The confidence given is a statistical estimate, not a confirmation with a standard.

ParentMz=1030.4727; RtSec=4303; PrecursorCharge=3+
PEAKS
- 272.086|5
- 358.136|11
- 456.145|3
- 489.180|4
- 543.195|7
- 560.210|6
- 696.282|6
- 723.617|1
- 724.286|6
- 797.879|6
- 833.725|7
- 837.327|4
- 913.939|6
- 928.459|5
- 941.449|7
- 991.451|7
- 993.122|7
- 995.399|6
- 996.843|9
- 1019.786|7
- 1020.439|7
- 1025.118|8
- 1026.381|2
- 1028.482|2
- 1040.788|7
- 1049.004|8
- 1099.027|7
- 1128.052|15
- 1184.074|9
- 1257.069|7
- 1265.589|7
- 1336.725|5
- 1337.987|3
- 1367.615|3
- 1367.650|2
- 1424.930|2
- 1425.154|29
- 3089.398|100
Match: NQDMAYNGTITTADSYSSIEWLDHSAAK - fairly high
Molecular formula: C132H197N35O49S
Monoisotopic mass: 3088.3720 Da
Error: +7.8 ppm
Matched intensity: 49%
Source protein: Hypothetical lipoprotein (Fjoh_1393, A5FK44)
Position in protein: 339-366
Species: Flavobacterium johnsoniae
Neutral mass: 3088.396 Da
Order not fixed by the main ion series: N1-D3, G8-T9, T11-K28
Ions assigned:
358.136,b3
489.180,b4
543.195,b5-NH3
560.210,b5
837.327,b7
991.451,y18++
995.399,b9
1184.074,y22++
1257.069,y23-NH3++
1265.589,y23++
3089.398,parent

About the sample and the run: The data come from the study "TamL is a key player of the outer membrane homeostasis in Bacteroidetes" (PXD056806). Biological source: Flavobacterium johnsoniae. Conditions of this sample: medium: CYE medium. Enzyme used for proteolysis: trypsin. Spectrometer: timsTOF Pro.